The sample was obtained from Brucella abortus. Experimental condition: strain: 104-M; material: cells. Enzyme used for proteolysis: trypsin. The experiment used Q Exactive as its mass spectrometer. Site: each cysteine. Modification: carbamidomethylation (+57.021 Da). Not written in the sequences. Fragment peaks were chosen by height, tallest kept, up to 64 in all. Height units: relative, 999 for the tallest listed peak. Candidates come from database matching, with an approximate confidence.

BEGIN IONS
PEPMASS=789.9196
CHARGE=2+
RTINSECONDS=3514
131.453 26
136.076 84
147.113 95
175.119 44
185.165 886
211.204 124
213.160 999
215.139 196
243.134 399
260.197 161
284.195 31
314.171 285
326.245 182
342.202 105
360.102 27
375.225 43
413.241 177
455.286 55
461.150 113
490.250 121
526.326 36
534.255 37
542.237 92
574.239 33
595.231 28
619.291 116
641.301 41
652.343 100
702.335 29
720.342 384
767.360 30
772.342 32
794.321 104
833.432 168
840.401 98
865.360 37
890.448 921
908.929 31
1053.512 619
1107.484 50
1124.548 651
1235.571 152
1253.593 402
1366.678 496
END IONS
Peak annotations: 147.113 = y1 | 260.197 = y2 | 375.225 = y3 | 490.250 = y4 | 619.291 = y5 | 720.342 = y6 | 833.432 = y7 | 890.448 = y8 | 1053.512 = y9 | 1124.548 = y10 | 1253.593 = y11 | 1366.678 = y12 | 213.160 = b2 | 326.245 = b3 | 455.286 = b4 | 526.326 = b5 | 702.335 = y6-H2O | 1235.571 = y11-H2O | 185.165 = a2 | 215.139 = internal LT | 243.134 = internal LE | 314.171 = internal LEA | 342.202 = internal VLE | 360.102 = internal EDD | 413.241 = internal VLEA | 461.150 = internal TEDD | 136.076 = Y immonium
Sequences that fit:
1. IVLEAYGLTEDDIK (confidence 99%)
Modifications: none
Elemental formula: C71H115N15O25
Calculated mass: 1577.8189 Da
Error: +3.7 ppm
Explained intensity: 89%
Source protein: 31 kDa immunogenic protein (bcsP31, P0A3T3)
Residues whose order the peaks leave open: I1-V2